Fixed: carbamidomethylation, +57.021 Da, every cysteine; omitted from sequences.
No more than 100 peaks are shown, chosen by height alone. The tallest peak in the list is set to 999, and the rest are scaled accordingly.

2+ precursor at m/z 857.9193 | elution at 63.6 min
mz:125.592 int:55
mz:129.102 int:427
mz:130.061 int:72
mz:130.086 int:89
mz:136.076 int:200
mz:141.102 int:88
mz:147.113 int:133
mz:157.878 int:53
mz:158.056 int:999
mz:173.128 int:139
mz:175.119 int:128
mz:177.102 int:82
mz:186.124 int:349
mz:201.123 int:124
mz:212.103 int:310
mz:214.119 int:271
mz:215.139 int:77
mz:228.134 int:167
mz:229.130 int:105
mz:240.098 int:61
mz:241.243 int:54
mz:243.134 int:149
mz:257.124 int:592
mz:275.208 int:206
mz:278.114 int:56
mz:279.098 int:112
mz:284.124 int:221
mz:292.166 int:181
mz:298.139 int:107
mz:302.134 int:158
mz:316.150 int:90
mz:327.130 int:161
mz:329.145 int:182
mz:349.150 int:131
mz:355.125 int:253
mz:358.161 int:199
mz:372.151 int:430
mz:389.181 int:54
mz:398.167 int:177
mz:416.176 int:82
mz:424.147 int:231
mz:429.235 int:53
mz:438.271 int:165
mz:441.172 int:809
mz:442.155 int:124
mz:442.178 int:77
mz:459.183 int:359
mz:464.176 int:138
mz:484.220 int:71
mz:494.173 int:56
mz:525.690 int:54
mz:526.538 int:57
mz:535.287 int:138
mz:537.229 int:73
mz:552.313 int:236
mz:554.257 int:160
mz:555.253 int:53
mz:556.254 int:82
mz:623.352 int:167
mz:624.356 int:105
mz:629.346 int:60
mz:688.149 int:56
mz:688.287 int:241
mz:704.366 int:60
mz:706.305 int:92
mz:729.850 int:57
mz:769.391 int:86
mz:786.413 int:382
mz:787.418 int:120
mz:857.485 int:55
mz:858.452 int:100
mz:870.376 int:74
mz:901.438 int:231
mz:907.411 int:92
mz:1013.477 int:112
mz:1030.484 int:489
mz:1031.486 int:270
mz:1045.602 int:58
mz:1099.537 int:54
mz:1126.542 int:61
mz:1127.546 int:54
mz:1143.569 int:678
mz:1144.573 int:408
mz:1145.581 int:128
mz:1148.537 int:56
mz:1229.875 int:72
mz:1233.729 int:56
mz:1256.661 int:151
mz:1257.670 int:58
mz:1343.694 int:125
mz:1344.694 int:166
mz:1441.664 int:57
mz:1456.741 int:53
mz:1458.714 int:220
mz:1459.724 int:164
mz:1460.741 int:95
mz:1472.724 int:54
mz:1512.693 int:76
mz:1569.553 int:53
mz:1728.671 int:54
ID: [Carbamyl]-NVDSILEDYANYKK
Probability: 99%
Next best: none
Molecular formula: C75H115N19O27 | Calculated mass: 1713.8210 Da | Precursor error: +1.8 ppm | Matched intensity: 72% | Source protein: Mortality factor 4-like protein 1 (MORF4L1, Q9UBU8) | Organism: Homo sapiens | Stretches of unproven order: none
Labelled peaks: 129.102 (y1-H2O), 130.061 (a1), 130.086 (y1-NH3), 136.076 (imm(Y)), 147.113 (y1), 158.056 (b1), 173.128 (SI-CO internal), 201.123 (SI internal), 215.139 (LE-CO internal), 229.130 (a2), 240.098 (b2-NH3), 243.134 (LE internal), 257.124 (b2), 275.208 (y2), 278.114 (NY internal), 279.098 (DY internal), 284.124 (VDS-H2O internal), 292.166 (YK internal), 298.139 (DSI-H2O internal), 302.134 (VDS internal), 316.150 (DSI internal), 349.150 (YAN internal), 355.125 (b3-NH3), 358.161 (LED internal), 372.151 (b3), 429.235 (DSIL internal), 438.271 (y3), 441.172 (b4-H2O), 442.155 (b4-NH3), 442.178 (b4-H2O isotope), 459.183 (b4), 464.176 (DYAN internal), 535.287 (y4-NH3), 552.313 (y4), 554.257 (b5-H2O), 623.352 (y5), 624.356 (y5 isotope), 769.391 (y6-NH3), 786.413 (y6), 787.418 (y6 isotope), 901.438 (y7), 1030.484 (y8), 1031.486 (y8 isotope), 1126.542 (y9-NH3), 1127.546 (y9-NH3 isotope), 1143.569 (y9), 1144.573 (y9 isotope), 1145.581 (y9 2nd isotope), 1256.661 (y10), 1257.670 (y10 isotope), 1343.694 (y11), 1344.694 (y11 isotope), 1458.714 (y12), 1459.724 (y12 isotope)

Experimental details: The origin of the sample is Homo sapiens. Recorded for this sample: clinical group: histologically normal; time: fetal; material: ovary; extract: basic reversed-phase peptide fractionation; method: basic reversed-phase fractionation, LTQ Orbitrap Elite; fraction: 09. Protease: trypsin. The technique used to fragment the peptides was HCD.